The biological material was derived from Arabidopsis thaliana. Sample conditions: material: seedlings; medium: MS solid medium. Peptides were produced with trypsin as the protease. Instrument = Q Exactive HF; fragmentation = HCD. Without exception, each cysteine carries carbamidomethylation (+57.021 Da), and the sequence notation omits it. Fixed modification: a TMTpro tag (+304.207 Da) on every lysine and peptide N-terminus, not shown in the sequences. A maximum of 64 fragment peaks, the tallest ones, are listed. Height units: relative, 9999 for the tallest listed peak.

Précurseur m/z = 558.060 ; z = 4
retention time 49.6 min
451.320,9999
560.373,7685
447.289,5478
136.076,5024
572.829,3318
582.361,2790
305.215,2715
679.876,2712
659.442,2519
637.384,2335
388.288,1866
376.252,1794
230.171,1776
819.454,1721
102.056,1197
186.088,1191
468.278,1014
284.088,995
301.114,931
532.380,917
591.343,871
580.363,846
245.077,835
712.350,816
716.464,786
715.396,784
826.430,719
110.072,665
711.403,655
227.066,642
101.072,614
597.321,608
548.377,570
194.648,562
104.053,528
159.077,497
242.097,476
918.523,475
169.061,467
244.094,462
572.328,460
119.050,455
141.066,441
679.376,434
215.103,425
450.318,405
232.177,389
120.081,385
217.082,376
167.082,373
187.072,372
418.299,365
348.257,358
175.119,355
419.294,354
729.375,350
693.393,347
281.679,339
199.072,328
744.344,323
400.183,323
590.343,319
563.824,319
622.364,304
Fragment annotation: 451.320 -> y1, 136.076 -> Y immonium, 572.829 -> b4^2, 305.215 -> cleaved tag, 679.876 -> b6^2, 637.384 -> y3, 102.056 -> E immonium, 468.278 -> b1, 580.363 -> y2, 712.350 -> b3, 715.396 -> b7^2, 597.321 -> b2, 281.679 -> y2-H2O^2, 563.824 -> b4-H2O^2, 622.364 -> b5^2
Candidate peptides:
1) YEDKVDAYGEK, 0.99
Chemical formula: C82[13C]21H160N16[15N]6O31
Theoretical neutral mass: 2228.2146 Da
Matched intensity: 41%
Bonds covered: 10 of 10